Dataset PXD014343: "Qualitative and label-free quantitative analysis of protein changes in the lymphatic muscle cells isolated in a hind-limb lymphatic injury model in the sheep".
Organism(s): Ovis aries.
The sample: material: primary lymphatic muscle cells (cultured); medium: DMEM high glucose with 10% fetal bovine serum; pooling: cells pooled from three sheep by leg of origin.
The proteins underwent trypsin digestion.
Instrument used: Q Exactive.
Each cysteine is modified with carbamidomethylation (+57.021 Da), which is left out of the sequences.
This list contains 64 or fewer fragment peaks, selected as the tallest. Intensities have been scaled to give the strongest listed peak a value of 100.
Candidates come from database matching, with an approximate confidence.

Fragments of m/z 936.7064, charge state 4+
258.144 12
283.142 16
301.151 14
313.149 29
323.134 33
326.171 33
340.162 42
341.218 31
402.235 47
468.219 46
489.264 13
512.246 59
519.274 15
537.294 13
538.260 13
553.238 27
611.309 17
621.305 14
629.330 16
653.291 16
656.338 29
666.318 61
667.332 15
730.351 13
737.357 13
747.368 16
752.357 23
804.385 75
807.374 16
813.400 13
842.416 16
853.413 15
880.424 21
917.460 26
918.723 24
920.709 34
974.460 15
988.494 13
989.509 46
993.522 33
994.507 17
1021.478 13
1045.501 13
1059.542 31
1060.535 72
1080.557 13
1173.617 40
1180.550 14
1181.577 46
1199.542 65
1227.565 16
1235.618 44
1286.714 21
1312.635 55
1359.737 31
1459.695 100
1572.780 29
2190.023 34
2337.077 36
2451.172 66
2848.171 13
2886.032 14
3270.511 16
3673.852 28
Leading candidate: SAATQAVPTPNQQPEVFYNQIFINNEWHDAVSK, probability 0.90
Mass error: -1.4 ppm | Share of listed intensity explained: 38% | Bond coverage: 8 of 32 | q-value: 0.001 | Specificity: one end was not made by the enzyme
Peak assignments: internal-AVS = 258.14, internal-ATQ-H2O = 283.14, internal-ATQ = 301.15, b4-H2O = 313.15, internal-PEV = 326.17, internal-PNQ = 340.16, internal-PNQQ = 468.22, b6-H2O = 512.25, y5 = 519.27, internal-PTPNQ = 538.26, internal-FYNQ = 553.24, b7-H2O = 611.31, b7 = 629.33, y6 = 656.34, internal-PTPNQQ = 666.32, y12++ = 730.35, y7 = 842.42, y10 = 1199.54, y11 = 1312.64, y12 = 1459.70, y13 = 1572.78